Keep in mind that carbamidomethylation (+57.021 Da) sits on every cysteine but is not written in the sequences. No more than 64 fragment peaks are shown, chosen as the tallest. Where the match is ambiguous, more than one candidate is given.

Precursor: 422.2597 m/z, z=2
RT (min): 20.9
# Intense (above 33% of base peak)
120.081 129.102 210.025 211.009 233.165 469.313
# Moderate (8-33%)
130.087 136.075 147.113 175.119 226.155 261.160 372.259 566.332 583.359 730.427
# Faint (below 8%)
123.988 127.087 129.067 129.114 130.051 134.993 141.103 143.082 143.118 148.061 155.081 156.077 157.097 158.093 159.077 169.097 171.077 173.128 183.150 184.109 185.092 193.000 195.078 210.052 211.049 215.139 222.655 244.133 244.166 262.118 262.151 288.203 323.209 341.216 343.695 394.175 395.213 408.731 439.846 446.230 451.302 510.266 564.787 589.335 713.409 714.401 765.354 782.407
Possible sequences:
- LFNPPKK | 0.98
Molecular formula: C41H66N10O9
Calculated monoisotopic mass: 842.5014 Da
Matched intensity: 40%
Bonds covered: 5 of 6
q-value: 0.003
Source protein: Adenylate kinase (ADK1, A0ABP0CF88)
Location: 182-188
Order taken from the database: P5-K6
Annotation: 120.081 imm(F); 129.102 y1-18; 130.087 y1-17; 147.113 y1; 233.165 a2; 261.160 b2; 323.209 int(PPK); 372.259 y3; 451.302 y4-18; 469.313 y4; 566.332 y5-17; 583.359 y5; 713.409 y6-17; 730.427 y6

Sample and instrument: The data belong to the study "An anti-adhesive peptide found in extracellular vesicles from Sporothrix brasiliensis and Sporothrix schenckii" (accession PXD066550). Organism: Sporothrix sp. Digestion: trypsin. Acquisition details: instrument Orbitrap Exploris 480, fragmentation HCD.